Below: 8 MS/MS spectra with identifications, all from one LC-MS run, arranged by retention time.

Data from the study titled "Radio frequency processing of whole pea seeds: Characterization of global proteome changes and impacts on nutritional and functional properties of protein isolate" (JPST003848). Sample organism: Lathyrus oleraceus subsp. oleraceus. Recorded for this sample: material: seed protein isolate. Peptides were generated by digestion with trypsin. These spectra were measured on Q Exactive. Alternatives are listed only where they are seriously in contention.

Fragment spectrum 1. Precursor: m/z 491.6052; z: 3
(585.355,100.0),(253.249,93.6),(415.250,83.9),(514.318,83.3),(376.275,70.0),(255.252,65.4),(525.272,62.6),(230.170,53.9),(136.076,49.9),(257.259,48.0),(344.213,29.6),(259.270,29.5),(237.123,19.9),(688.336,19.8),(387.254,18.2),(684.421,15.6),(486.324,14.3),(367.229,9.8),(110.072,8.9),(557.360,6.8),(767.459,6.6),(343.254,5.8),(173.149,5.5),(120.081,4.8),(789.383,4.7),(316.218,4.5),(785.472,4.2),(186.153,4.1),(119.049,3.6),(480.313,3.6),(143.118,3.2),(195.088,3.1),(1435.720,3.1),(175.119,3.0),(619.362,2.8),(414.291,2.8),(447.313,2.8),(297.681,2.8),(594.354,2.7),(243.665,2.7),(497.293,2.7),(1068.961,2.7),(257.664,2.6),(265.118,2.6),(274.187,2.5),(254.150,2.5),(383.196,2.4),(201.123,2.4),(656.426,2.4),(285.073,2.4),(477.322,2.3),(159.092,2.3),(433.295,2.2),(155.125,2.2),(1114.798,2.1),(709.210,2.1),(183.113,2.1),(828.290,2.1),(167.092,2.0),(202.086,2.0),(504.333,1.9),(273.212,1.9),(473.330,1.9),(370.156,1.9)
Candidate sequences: {"[+229.1629]-NAVAVTYC[+45.9877]K[+229.1629]": 0.90}
From protein: 40S ribosomal protein S16 (KIW84_010238, A0A9D4YMT2)
Peak labels:
(585.355,100.0) (b4+),(253.249,93.6) (?),(415.250,83.9) (b2+),(514.318,83.3) (b3+),(376.275,70.0) (y1+),(255.252,65.4) (?),(525.272,62.6) (y2+),(230.170,53.9) (tag ion),(136.076,49.9) (Y immonium),(257.259,48.0) (?),(344.213,29.6) (b1+),(259.270,29.5) (?),(237.123,19.9) (internal TY-CO),(688.336,19.8) (y3+),(387.254,18.2) (a2+),(684.421,15.6) (b5+),(486.324,14.3) (a3+),(367.229,9.8) (?),(110.072,8.9) (?),(557.360,6.8) (a4+),(767.459,6.6) (b6-H2O+),(343.254,5.8) (?),(173.149,5.5) (?),(120.081,4.8) (?),(789.383,4.7) (y4+),(316.218,4.5) (a1+),(785.472,4.2) (b6+),(186.153,4.1) (?),(119.049,3.6) (?),(480.313,3.6) (?),(143.118,3.2) (?),(195.088,3.1) (?),(1435.720,3.1) (?),(175.119,3.0) (?),(619.362,2.8) (?),(414.291,2.8) (?),(447.313,2.8) (?),(297.681,2.8) (?),(594.354,2.7) (?),(243.665,2.7) (?),(497.293,2.7) (b3-NH3+),(1068.961,2.7) (?),(257.664,2.6) (?),(265.118,2.6) (internal TY),(274.187,2.5) (?),(254.150,2.5) (?),(383.196,2.4) (?),(201.123,2.4) (internal VT),(656.426,2.4) (a5+),(285.073,2.4) (?),(477.322,2.3) (?),(159.092,2.3) (?),(433.295,2.2) (?),(155.125,2.2) (?),(1114.798,2.1) (?),(709.210,2.1) (?),(183.113,2.1) (internal VT-H2O),(828.290,2.1) (?),(167.092,2.0) (?),(202.086,2.0) (?),(504.333,1.9) (?),(273.212,1.9) (?),(473.330,1.9) (?),(370.156,1.9) (?)

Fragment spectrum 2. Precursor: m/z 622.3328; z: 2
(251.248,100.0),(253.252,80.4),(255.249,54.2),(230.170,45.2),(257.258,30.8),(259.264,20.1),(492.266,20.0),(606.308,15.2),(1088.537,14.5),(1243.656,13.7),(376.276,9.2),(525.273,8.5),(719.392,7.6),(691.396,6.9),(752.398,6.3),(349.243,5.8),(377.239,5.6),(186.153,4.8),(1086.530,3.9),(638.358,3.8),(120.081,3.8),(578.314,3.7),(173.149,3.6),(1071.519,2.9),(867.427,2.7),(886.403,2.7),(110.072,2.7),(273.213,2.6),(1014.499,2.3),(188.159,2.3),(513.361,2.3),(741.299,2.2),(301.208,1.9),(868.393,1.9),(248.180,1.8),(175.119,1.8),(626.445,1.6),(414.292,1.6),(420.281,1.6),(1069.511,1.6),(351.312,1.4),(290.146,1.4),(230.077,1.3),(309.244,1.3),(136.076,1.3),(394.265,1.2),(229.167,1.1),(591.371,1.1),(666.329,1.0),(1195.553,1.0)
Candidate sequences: {"[+229.1629]-GGFDLC[+45.9877]K[+229.1629]": 0.90}
From protein: ATP-dependent 6-phosphofructokinase (PFK, A0A9D5AMG6)
Peak labels:
(251.248,100.0) (?),(253.252,80.4) (?),(255.249,54.2) (?),(230.170,45.2) (tag ion),(257.258,30.8) (?),(259.264,20.1) (?),(492.266,20.0) (?),(606.308,15.2) (b4+),(1088.537,14.5) (?),(1243.656,13.7) (p+),(376.276,9.2) (y1+),(525.273,8.5) (y2+),(719.392,7.6) (b5+),(691.396,6.9) (a5+),(752.398,6.3) (?),(349.243,5.8) (?),(377.239,5.6) (?),(186.153,4.8) (?),(1086.530,3.9) (?),(638.358,3.8) (y3+),(120.081,3.8) (F immonium),(578.314,3.7) (a4+),(173.149,3.6) (?),(1071.519,2.9) (?),(867.427,2.7) (?),(886.403,2.7) (?),(110.072,2.7) (?),(273.213,2.6) (?),(1014.499,2.3) (?),(188.159,2.3) (?),(513.361,2.3) (?),(741.299,2.2) (?),(301.208,1.9) (?),(868.393,1.9) (b6+),(248.180,1.8) (?),(175.119,1.8) (?),(626.445,1.6) (?),(414.292,1.6) (?),(420.281,1.6) (?),(1069.511,1.6) (?),(351.312,1.4) (?),(290.146,1.4) (?),(230.077,1.3) (?),(309.244,1.3) (?),(136.076,1.3) (?),(394.265,1.2) (?),(229.167,1.1) (?),(591.371,1.1) (?),(666.329,1.0) (?),(1195.553,1.0) (?)

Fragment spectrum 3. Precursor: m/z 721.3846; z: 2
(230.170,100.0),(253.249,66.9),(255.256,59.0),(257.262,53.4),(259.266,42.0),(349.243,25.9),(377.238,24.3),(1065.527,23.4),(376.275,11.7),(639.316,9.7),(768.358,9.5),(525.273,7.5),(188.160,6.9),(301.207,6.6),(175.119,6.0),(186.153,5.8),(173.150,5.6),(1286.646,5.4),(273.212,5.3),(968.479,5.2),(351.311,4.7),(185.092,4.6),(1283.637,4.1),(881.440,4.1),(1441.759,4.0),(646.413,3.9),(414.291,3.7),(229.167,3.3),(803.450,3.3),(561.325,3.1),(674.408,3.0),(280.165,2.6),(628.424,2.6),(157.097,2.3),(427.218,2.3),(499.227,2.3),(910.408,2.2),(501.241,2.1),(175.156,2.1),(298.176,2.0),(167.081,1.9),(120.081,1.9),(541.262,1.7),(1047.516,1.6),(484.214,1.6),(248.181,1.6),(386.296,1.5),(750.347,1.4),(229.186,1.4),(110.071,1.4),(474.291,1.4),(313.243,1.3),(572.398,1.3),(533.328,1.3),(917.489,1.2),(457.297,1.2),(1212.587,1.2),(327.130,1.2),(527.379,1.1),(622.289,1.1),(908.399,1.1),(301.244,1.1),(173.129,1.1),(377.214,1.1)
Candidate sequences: {"[+229.1629]-FPSIENC[+45.9877]K[+229.1629]": 0.90}
From protein: Ran-binding protein 1 c (KIW84_065127, A0A9D4WEG6)
Peak labels:
(230.170,100.0) (tag ion),(253.249,66.9) (?),(255.256,59.0) (?),(257.262,53.4) (?),(259.266,42.0) (?),(349.243,25.9) (a1+),(377.238,24.3) (b1+),(1065.527,23.4) (y7+),(376.275,11.7) (y1+),(639.316,9.7) (y3+),(768.358,9.5) (y4+),(525.273,7.5) (y2+),(188.160,6.9) (?),(301.207,6.6) (?),(175.119,6.0) (?),(186.153,5.8) (?),(173.150,5.6) (?),(1286.646,5.4) (?),(273.212,5.3) (?),(968.479,5.2) (y6+),(351.311,4.7) (?),(185.092,4.6) (?),(1283.637,4.1) (?),(881.440,4.1) (y5+),(1441.759,4.0) (p+),(646.413,3.9) (a4+),(414.291,3.7) (?),(229.167,3.3) (?),(803.450,3.3) (b5+),(561.325,3.1) (b3+),(674.408,3.0) (b4+),(280.165,2.6) (internal PSI-H2O),(628.424,2.6) (?),(157.097,2.3) (?),(427.218,2.3) (internal PSIE),(499.227,2.3) (?),(910.408,2.2) (?),(501.241,2.1) (?),(175.156,2.1) (?),(298.176,2.0) (internal PSI),(167.081,1.9) (?),(120.081,1.9) (F immonium),(541.262,1.7) (internal PSIEN),(1047.516,1.6) (y7-H2O+),(484.214,1.6) (?),(248.181,1.6) (?),(386.296,1.5) (?),(750.347,1.4) (y4-H2O+),(229.186,1.4) (?),(110.071,1.4) (?),(474.291,1.4) (b2+),(313.243,1.3) (?),(572.398,1.3) (?),(533.328,1.3) (a3+),(917.489,1.2) (b6+),(457.297,1.2) (?),(1212.587,1.2) (?),(327.130,1.2) (?),(527.379,1.1) (?),(622.289,1.1) (y3-NH3+),(908.399,1.1) (?),(301.244,1.1) (?),(173.129,1.1) (?),(377.214,1.1) (?)

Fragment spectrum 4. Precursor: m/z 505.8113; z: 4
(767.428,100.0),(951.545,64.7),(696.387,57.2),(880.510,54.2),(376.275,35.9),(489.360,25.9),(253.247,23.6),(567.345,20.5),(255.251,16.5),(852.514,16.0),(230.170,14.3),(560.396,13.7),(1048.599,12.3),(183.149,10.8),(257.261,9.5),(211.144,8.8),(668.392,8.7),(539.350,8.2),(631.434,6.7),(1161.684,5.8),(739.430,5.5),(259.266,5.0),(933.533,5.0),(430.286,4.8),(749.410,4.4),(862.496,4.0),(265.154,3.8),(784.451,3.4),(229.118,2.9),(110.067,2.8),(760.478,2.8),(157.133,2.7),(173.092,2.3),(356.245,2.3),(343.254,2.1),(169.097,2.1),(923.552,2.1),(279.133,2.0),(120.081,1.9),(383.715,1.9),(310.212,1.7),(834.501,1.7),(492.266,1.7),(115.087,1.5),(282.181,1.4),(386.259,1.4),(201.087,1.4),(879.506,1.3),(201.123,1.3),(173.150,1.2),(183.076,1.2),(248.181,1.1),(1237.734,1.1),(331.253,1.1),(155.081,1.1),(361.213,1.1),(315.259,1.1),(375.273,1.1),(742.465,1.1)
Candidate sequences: {"(+229.16)-LSHEALAPLVEAALK(+229.16)": 0.99}
PTMs: a TMT 6/10/11-plex tag on the N-terminus and a TMT 6/10/11-plex tag on K15 | Mass error: +1.3 ppm | Intensity explained: 85% | From protein: Phosphoglucomutase, cytoplasmic (PGM1, Q9SM60) | Order not shown by the fragments: none
Peak labels:
(767.428,100.0) (b5+),(951.545,64.7) (b7+),(696.387,57.2) (b4+),(880.510,54.2) (b6+),(376.275,35.9) (y1+),(489.360,25.9) (y2+),(253.247,23.6) (?),(567.345,20.5) (b3+),(255.251,16.5) (?),(852.514,16.0) (a6+),(230.170,14.3) (tag ion),(560.396,13.7) (y3+),(1048.599,12.3) (b8+),(183.149,10.8) (internal PL-CO),(257.261,9.5) (?),(211.144,8.8) (internal PL),(668.392,8.7) (a4+),(539.350,8.2) (a3+),(631.434,6.7) (y4+),(1161.684,5.8) (b9+),(739.430,5.5) (a5+),(259.266,5.0) (?),(933.533,5.0) (b7-H2O+),(430.286,4.8) (b2+),(749.410,4.4) (b5-H2O+),(862.496,4.0) (b6-H2O+),(265.154,3.8) (?),(784.451,3.4) (?),(229.118,2.9) (internal VE),(110.067,2.8) (?),(760.478,2.8) (y5+),(157.133,2.7) (?),(173.092,2.3) (internal EA-CO),(356.245,2.3) (?),(343.254,2.1) (b1+),(169.097,2.1) (internal AP),(923.552,2.1) (a7+),(279.133,2.0) (?),(120.081,1.9) (?),(383.715,1.9) (?),(310.212,1.7) (internal PLV),(834.501,1.7) (?),(492.266,1.7) (?),(115.087,1.5) (?),(282.181,1.4) (internal LAP),(386.259,1.4) (?),(201.087,1.4) (internal EA),(879.506,1.3) (?),(201.123,1.3) (internal VE-CO),(173.150,1.2) (?),(183.076,1.2) (internal EA-H2O),(248.181,1.1) (?),(1237.734,1.1) (?),(331.253,1.1) (?),(155.081,1.1) (?),(361.213,1.1) (?),(315.259,1.1) (a1+),(375.273,1.1) (?),(742.465,1.1) (y5-H2O+)

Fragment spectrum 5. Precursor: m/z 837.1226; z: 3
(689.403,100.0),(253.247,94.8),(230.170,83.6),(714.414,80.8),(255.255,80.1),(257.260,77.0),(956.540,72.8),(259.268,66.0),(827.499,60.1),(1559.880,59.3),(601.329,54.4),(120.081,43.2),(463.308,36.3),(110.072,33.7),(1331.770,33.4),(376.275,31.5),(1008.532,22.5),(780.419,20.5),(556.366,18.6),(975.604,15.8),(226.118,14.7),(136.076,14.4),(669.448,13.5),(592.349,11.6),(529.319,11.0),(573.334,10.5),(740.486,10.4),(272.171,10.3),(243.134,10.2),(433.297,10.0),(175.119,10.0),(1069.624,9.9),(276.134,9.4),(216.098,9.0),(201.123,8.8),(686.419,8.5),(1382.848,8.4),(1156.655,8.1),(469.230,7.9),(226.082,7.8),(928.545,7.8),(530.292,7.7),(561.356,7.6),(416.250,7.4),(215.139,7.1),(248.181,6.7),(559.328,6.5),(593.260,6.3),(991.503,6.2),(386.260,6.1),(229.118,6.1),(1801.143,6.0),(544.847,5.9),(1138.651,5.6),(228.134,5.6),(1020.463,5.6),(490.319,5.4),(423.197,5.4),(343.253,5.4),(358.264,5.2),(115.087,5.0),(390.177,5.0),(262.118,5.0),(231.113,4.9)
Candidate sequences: {"(+229.16)-WGGALLELSQFQNFPESK(+229.16)": 0.99}
PTMs: a TMT 6/10/11-plex tag on the N-terminus and a TMT 6/10/11-plex tag on K18 | Mass error: +1.6 ppm | Intensity explained: 45% | Order not shown by the fragments: Q10-F14
Peak labels:
(689.403,100.0) (y4+),(253.247,94.8) (?),(230.170,83.6) (tag ion),(714.414,80.8) (b5+),(255.255,80.1) (?),(257.260,77.0) (?),(956.540,72.8) (b7+),(259.268,66.0) (?),(827.499,60.1) (b6+),(1559.880,59.3) (?),(601.329,54.4) (b4+),(120.081,43.2) (F immonium),(463.308,36.3) (y2+),(110.072,33.7) (?),(1331.770,33.4) (?),(376.275,31.5) (y1+),(1008.532,22.5) (?),(780.419,20.5) (?),(556.366,18.6) (?),(975.604,15.8) (?),(226.118,14.7) (?),(136.076,14.4) (?),(669.448,13.5) (?),(592.349,11.6) (y3+),(529.319,11.0) (?),(573.334,10.5) (a4+),(740.486,10.4) (?),(272.171,10.3) (?),(243.134,10.2) (?),(433.297,10.0) (?),(175.119,10.0) (?),(1069.624,9.9) (b8+),(276.134,9.4) (?),(216.098,9.0) (?),(201.123,8.8) (?),(686.419,8.5) (a5+),(1382.848,8.4) (?),(1156.655,8.1) (b9+),(469.230,7.9) (?),(226.082,7.8) (?),(928.545,7.8) (a7+),(530.292,7.7) (b3+),(561.356,7.6) (?),(416.250,7.4) (b1+),(215.139,7.1) (?),(248.181,6.7) (?),(559.328,6.5) (?),(593.260,6.3) (?),(991.503,6.2) (?),(386.260,6.1) (?),(229.118,6.1) (?),(1801.143,6.0) (?),(544.847,5.9) (?),(1138.651,5.6) (b9-H2O+),(228.134,5.6) (?),(1020.463,5.6) (?),(490.319,5.4) (?),(423.197,5.4) (?),(343.253,5.4) (?),(358.264,5.2) (y1-H2O+),(115.087,5.0) (?),(390.177,5.0) (internal FQN),(262.118,5.0) (?),(231.113,4.9) (?)

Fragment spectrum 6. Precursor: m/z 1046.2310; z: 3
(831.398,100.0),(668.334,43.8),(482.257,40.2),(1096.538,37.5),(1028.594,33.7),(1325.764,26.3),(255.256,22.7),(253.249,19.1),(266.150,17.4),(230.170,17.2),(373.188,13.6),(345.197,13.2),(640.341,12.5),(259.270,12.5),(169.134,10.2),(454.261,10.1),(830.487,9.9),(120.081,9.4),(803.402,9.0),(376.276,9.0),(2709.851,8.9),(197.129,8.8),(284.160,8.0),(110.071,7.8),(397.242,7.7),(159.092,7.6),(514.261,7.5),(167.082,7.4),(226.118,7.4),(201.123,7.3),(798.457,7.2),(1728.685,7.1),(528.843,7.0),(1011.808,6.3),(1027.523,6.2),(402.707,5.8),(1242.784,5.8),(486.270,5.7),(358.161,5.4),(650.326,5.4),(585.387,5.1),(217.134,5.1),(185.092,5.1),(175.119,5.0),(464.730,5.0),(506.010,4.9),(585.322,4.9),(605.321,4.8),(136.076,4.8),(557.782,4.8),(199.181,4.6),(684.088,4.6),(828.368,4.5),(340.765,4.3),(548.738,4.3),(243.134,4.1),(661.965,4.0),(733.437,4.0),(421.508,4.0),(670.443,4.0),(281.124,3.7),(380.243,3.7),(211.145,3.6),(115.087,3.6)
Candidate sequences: {"(+229.16)-DHWYPVSLIEDLNPSLPTPFQLLGR": 0.99}
PTMs: a TMT 6/10/11-plex tag on the N-terminus | Mass error: +3.7 ppm | Intensity explained: 74% | From protein: Rieske domain-containing protein (KIW84_074573, A0A9D4VT61) | Order not shown by the fragments: L8-N13, P14-L16, P17-T18, F20-G24
Peak labels:
(831.398,100.0) (b4+),(668.334,43.8) (b3+),(482.257,40.2) (b2+),(1096.538,37.5) (b7-H2O+),(1028.594,33.7) (y9+),(1325.764,26.3) (y12+),(255.256,22.7) (?),(253.249,19.1) (?),(266.150,17.4) (internal PVS-H2O),(230.170,17.2) (tag ion),(373.188,13.6) (internal PFQ),(345.197,13.2) (b1+),(640.341,12.5) (a3+),(259.270,12.5) (?),(169.134,10.2) (internal PV-CO),(454.261,10.1) (a2+),(830.487,9.9) (y7+),(120.081,9.4) (F immonium),(803.402,9.0) (a4+),(376.276,9.0) (?),(2709.851,8.9) (?),(197.129,8.8) (internal PV),(284.160,8.0) (internal PVS),(110.071,7.8) (H immonium),(397.242,7.7) (internal PVSL),(159.092,7.6) (W immonium),(514.261,7.5) (b6++),(167.082,7.4) (internal PS-H2O),(226.118,7.4) (?),(201.123,7.3) (internal SL),(798.457,7.2) (?),(1728.685,7.1) (?),(528.843,7.0) (?),(1011.808,6.3) (?),(1027.523,6.2) (b6+),(402.707,5.8) (?),(1242.784,5.8) (?),(486.270,5.7) (internal PFQL),(358.161,5.4) (internal IED),(650.326,5.4) (b3-H2O+),(585.387,5.1) (?),(217.134,5.1) (?),(185.092,5.1) (internal PS),(175.119,5.0) (y1+),(464.730,5.0) (b5++),(506.010,4.9) (?),(585.322,4.9) (?),(605.321,4.8) (b8-H2O++),(136.076,4.8) (Y immonium),(557.782,4.8) (b7++),(199.181,4.6) (?),(684.088,4.6) (?),(828.368,4.5) (?),(340.765,4.3) (?),(548.738,4.3) (?),(243.134,4.1) (internal IE),(661.965,4.0) (?),(733.437,4.0) (y6+),(421.508,4.0) (?),(670.443,4.0) (?),(281.124,3.7) (?),(380.243,3.7) (?),(211.145,3.6) (internal LP),(115.087,3.6) (?)

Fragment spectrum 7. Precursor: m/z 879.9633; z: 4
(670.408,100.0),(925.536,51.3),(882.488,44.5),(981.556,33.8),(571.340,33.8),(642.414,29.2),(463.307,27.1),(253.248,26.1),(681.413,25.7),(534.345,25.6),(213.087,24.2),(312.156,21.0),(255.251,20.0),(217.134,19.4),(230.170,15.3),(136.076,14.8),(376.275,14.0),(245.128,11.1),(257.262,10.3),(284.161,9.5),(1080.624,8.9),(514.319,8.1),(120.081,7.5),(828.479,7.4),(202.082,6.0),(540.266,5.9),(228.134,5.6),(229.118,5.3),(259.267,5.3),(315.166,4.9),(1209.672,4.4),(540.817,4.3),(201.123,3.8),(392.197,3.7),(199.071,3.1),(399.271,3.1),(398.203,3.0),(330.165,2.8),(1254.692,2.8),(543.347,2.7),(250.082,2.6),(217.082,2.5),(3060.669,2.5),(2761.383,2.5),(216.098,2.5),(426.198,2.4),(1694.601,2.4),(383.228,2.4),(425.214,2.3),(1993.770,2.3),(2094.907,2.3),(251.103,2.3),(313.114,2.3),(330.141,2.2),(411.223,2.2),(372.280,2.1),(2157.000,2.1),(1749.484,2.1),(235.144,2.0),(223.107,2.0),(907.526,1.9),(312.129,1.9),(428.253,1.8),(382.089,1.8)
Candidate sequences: {"[+229.1629]-GLNGVPDVVEC[+45.9877]SYVQSNIISELPFFASK[+229.1629]": 0.90}
From protein: Malate dehydrogenase (KIW84_044187, A0A9D5AQ33)
Peak labels:
(670.408,100.0) (b5+),(925.536,51.3) (y6+),(882.488,44.5) (b7+),(981.556,33.8) (b8+),(571.340,33.8) (b4+),(642.414,29.2) (a5+),(463.307,27.1) (y2+),(253.248,26.1) (?),(681.413,25.7) (y4+),(534.345,25.6) (y3+),(213.087,24.2) (internal PD),(312.156,21.0) (internal VPD),(255.251,20.0) (?),(217.134,19.4) (internal PF-CO),(230.170,15.3) (tag ion),(136.076,14.8) (Y immonium),(376.275,14.0) (y1+),(245.128,11.1) (internal PF),(257.262,10.3) (?),(284.161,9.5) (?),(1080.624,8.9) (b9+),(514.319,8.1) (b3+),(120.081,7.5) (F immonium),(828.479,7.4) (y5+),(202.082,6.0) (internal SN),(540.266,5.9) (internal PDVVE),(228.134,5.6) (internal LN),(229.118,5.3) (internal VE),(259.267,5.3) (?),(315.166,4.9) (internal VQS),(1209.672,4.4) (b10+),(540.817,4.3) (?),(201.123,3.8) (internal IS),(392.197,3.7) (internal PFF),(199.071,3.1) (internal SE-H2O),(399.271,3.1) (?),(398.203,3.0) (?),(330.165,2.8) (internal ISE),(1254.692,2.8) (y9+),(543.347,2.7) (a4+),(250.082,2.6) (?),(217.082,2.5) (internal SE),(3060.669,2.5) (?),(2761.383,2.5) (?),(216.098,2.5) (internal QS),(426.198,2.4) (?),(1694.601,2.4) (?),(383.228,2.4) (?),(425.214,2.3) (?),(1993.770,2.3) (?),(2094.907,2.3) (?),(251.103,2.3) (internal SY),(313.114,2.3) (?),(330.141,2.2) (internal QSN),(411.223,2.2) (internal VPDV),(372.280,2.1) (a2+),(2157.000,2.1) (?),(1749.484,2.1) (?),(235.144,2.0) (?),(223.107,2.0) (internal SY-CO),(907.526,1.9) (y6-H2O+),(312.129,1.9) (internal QSN-H2O),(428.253,1.8) (internal SNII),(382.089,1.8) (?)

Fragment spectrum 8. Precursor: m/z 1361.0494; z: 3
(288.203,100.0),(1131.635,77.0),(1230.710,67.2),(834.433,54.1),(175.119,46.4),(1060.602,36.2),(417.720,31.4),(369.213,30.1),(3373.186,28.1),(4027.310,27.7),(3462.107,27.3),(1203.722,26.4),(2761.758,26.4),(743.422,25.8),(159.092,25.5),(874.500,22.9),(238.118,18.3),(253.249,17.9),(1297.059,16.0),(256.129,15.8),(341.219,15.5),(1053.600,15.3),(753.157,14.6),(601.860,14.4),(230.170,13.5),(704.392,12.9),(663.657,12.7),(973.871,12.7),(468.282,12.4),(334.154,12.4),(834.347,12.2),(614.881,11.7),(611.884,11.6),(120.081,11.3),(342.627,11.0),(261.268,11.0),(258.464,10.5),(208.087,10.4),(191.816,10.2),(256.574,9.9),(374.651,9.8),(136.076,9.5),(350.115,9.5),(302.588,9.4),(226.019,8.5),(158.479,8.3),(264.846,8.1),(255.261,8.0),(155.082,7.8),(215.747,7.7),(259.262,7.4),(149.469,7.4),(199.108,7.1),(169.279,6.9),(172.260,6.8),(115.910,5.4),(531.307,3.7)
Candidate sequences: {"(+229.16)-FREGDIIAVPTGIVFWMYNDQDTPVIAVSLTDIR": 0.90}
PTMs: a TMT 6/10/11-plex tag on the N-terminus | Mass error: +0.7 ppm | Intensity explained: 57% | Order not shown by the fragments: F1-D5, P10-G12, I13-I26, A27-V28, S29-D32
Peak labels:
(288.203,100.0) (y2+),(1131.635,77.0) (b8+),(1230.710,67.2) (b9+),(834.433,54.1) (b5+),(175.119,46.4) (y1+),(1060.602,36.2) (b7+),(417.720,31.4) (b5++),(369.213,30.1) (internal AVPT),(3373.186,28.1) (?),(4027.310,27.7) (?),(3462.107,27.3) (?),(1203.722,26.4) (?),(2761.758,26.4) (?),(743.422,25.8) (b12++),(159.092,25.5) (W immonium),(874.500,22.9) (y8+),(238.118,18.3) (internal PTG-H2O),(253.249,17.9) (?),(1297.059,16.0) (?),(256.129,15.8) (internal PTG),(341.219,15.5) (?),(1053.600,15.3) (?),(753.157,14.6) (?),(601.860,14.4) (?),(230.170,13.5) (tag ion),(704.392,12.9) (y6+),(663.657,12.7) (?),(973.871,12.7) (?),(468.282,12.4) (internal PTGIV),(334.154,12.4) (internal FW),(834.347,12.2) (?),(614.881,11.7) (?),(611.884,11.6) (?),(120.081,11.3) (F immonium),(342.627,11.0) (?),(261.268,11.0) (?),(258.464,10.5) (?),(208.087,10.4) (?),(191.816,10.2) (?),(256.574,9.9) (?),(374.651,9.8) (?),(136.076,9.5) (Y immonium),(350.115,9.5) (?),(302.588,9.4) (?),(226.019,8.5) (?),(158.479,8.3) (?),(264.846,8.1) (?),(255.261,8.0) (?),(155.082,7.8) (?),(215.747,7.7) (?),(259.262,7.4) (?),(149.469,7.4) (?),(199.108,7.1) (internal PT),(169.279,6.9) (?),(172.260,6.8) (?),(115.910,5.4) (?),(531.307,3.7) (?)